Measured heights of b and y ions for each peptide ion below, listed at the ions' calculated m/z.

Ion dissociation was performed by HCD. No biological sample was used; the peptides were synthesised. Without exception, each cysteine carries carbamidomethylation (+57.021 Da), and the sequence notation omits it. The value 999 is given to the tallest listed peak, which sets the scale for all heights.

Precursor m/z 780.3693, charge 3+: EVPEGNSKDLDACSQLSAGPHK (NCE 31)
1155.5575	120 <y11>
1084.5204	137 <y10>
1055.9948	999 <y20²⁺>
1007.4684	176 <y19²⁺>
956.4319	102 <b9>
942.9471	331 <y18²⁺>
924.4897	306 <y9>
914.4363	172 <y17²⁺>
857.4149	93 <y16²⁺>
837.4577	125 <y8>
709.3992	330 <y7>
596.3151	411 <y6>
578.2824	71 <y11²⁺>
509.2831	100 <y5>
478.7196	98 <b9²⁺>
462.7485	90 <y9²⁺>
438.2459	128 <y4>
381.2245	85 <y3>
229.1183	203 <b2>
147.1128	128 <y1>

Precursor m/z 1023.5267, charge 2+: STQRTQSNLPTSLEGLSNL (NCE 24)
1800.9087	14 <b17>
1729.9080	7 <y16>
1713.8766	79 <b16>
1600.7925	35 <b15>
1543.7711	192 <b14>
1414.7285	193 <b13>
1344.7006	27 <y13>
1301.6444	85 <b12>
1257.6685	19 <y12>
1214.6124	118 <b11>
1143.6256	52 <y11>
1113.5647	29 <b10>
1030.5415	572 <y10>
1016.5120	999 <b9>
957.9794	62 <b18²⁺>
933.4888	12 <y9>
929.4869	23 <y17²⁺>
903.4279	141 <b8>
900.9579	134 <b17²⁺>
857.4420	226 <b16²⁺>
832.4411	47 <y8>
800.8999	227 <b15²⁺>
789.3849	61 <b7>
772.3892	75 <b14²⁺>
745.4091	60 <y7>
707.8679	26 <b13²⁺>
702.3529	125 <b6>
651.3259	23 <b12²⁺>
632.3250	131 <y6>
607.8098	9 <b11²⁺>
574.2944	34 <b5>
557.2860	10 <b10²⁺>
508.7596	8 <b9²⁺>
503.2824	113 <y5>
473.2467	54 <b4>
446.2609	28 <y4>
333.1768	128 <y3>
317.1456	7 <b3>
246.1448	66 <y2>

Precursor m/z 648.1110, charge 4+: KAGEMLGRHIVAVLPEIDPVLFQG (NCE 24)
1120.1353	51 <b21²⁺>
1114.5779	94 <y10>
1063.5931	172 <b20²⁺>
965.5326	383 <b18²⁺>
908.0191	115 <b17²⁺>
851.4771	357 <b16²⁺>
775.3985	66 <y7>
747.0925	108 <b21³⁺>
738.4294	999 <b14²⁺>
709.3979	185 <b20³⁺>
681.8874	756 <b13²⁺>
676.3751	457 <b19³⁺>
660.3715	185 <y6>
644.0242	265 <b18³⁺>
632.3531	230 <b12²⁺>
605.6818	24 <b17³⁺>
596.8346	47 <b11²⁺>
567.9871	91 <b16³⁺>
563.3188	21 <y5>
547.3004	26 <b10²⁺>
492.6220	132 <b14³⁺>
464.2504	56 <y4>
454.9273	200 <b13³⁺>
421.9045	65 <b12³⁺>
351.1663	148 <y3>
204.0979	235 <y2>

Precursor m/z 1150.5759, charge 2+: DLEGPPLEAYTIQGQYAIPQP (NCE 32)
1299.6467	21 <b12>
1186.5626	27 <b11>
1085.5150	44 <b10>
922.4517	46 <b9>
851.4146	57 <b8>
722.3719	32 <b7>
512.2351	16 <b5>
454.2660	58 <y4>
415.1823	17 <b4>
358.1609	13 <b3>
341.1819	999 <y3>
244.1292	39 <y2>
229.1183	31 <b2>
116.0706	19 <y1>

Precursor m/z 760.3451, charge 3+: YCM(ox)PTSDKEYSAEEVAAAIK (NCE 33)
1280.6368	169 <y12>
1151.5942	329 <y11>
988.5309	630 <y10>
978.4670	105 <y18²⁺>
904.9493	835 <y17²⁺>
901.4989	344 <y9>
830.4618	290 <y8>
701.4192	265 <y7>
572.3766	318 <y6>
564.7205	57 <b9²⁺>
473.3082	352 <y5>
471.1367	363 <b3>
402.2711	333 <y4>
331.2340	297 <y3>
324.1013	999 <b2>
260.1969	284 <y2>
147.1128	599 <y1>

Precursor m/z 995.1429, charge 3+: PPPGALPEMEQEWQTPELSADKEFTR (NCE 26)
1707.8336	32 <y14>
1691.7734	38 <b15>
1590.7257	34 <b14>
1521.7544	95 <y13>
1462.6671	81 <b13>
1395.1580	104 <y24²⁺>
1393.6958	272 <y12>
1346.6316	17 <y23²⁺>
1292.6481	999 <y11>
1282.6023	34 <y21²⁺>
1276.5878	424 <b12>
1226.0603	114 <y20²⁺>
1195.5953	47 <y10>
1147.5452	106 <b11>
1113.0126	21 <y18²⁺>
1066.5527	102 <y9>
1047.4923	15 <y17²⁺>
1019.4866	148 <b10>
953.4687	253 <y8>
918.9418	25 <y15²⁺>
890.4440	115 <b9>
866.4366	112 <y7>
854.4205	85 <y14²⁺>
795.3995	58 <y6>
761.3808	56 <y13²⁺>
759.4036	100 <b8>
697.3515	242 <y12²⁺>
680.3726	200 <y5>
646.8277	595 <y11²⁺>
598.3013	22 <y10²⁺>
552.2776	58 <y4>
533.7800	68 <y9²⁺>
533.3082	584 <b6>
477.2380	43 <y8²⁺>
423.2350	79 <y3>
420.2242	81 <b5>
349.1870	42 <b4>
340.6899	22 <y5²⁺>
276.1666	30 <y2>
195.1128	110 <b2>
175.1190	60 <y1>

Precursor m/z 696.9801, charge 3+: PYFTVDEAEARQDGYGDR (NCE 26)
996.4401	294 <y17²⁺>
957.9106	12 <b17²⁺>
914.9084	999 <y16²⁺>
841.3743	423 <y15²⁺>
810.3376	5 <y7>
790.8504	171 <y14²⁺>
761.8441	16 <b13²⁺>
741.3162	215 <y13²⁺>
723.3348	7 <b6>
683.8027	79 <y12²⁺>
640.3013	5 <b11²⁺>
619.2814	43 <y11²⁺>
608.3079	12 <b5>
583.7629	5 <y10²⁺>
567.2521	62 <y5>
519.2416	58 <y9²⁺>
509.2395	35 <b4>
408.1918	91 <b3>
261.1234	280 <b2>
175.1190	35 <y1>

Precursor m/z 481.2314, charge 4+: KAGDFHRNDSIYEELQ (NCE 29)
1241.6022	14 <b11>
1041.4861	17 <b9>
833.3788	48 <y13²⁺>
831.8790	804 <b14²⁺>
812.4162	8 <b7>
767.3577	783 <b13²⁺>
702.8364	552 <b12²⁺>
656.3151	11 <b6>
621.3047	746 <b11²⁺>
564.7627	235 <b10²⁺>
555.9216	7 <y13³⁺>
554.9218	83 <b14³⁺>
521.2466	67 <b9²⁺>
519.2562	12 <b5>
511.9075	223 <b13³⁺>
468.8933	71 <b12³⁺>
463.7332	9 <b8²⁺>
414.5389	32 <b11³⁺>
376.8442	40 <b10³⁺>
372.1878	88 <b4>
347.8335	21 <b9³⁺>
260.1605	114 <y2>
147.0764	999 <y1>

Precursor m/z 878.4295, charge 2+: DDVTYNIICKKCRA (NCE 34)
1426.7294	172 <y11>
1325.6816	246 <y10>
1162.6183	678 <y9>
1048.5754	363 <y8>
935.4913	999 <y7>
822.4073	751 <y6>
821.3676	139 <b7>
820.9160	99 <y13²⁺>
763.4025	119 <y12²⁺>
713.8683	211 <y11²⁺>
663.3445	183 <y10²⁺>
662.3766	234 <y5>
581.8128	123 <y9²⁺>
534.2817	258 <y4>
468.2493	107 <y7²⁺>
431.1772	480 <b4>
406.1867	196 <y3>
330.1296	407 <b3>
246.1561	57 <y2>
231.0612	344 <b2>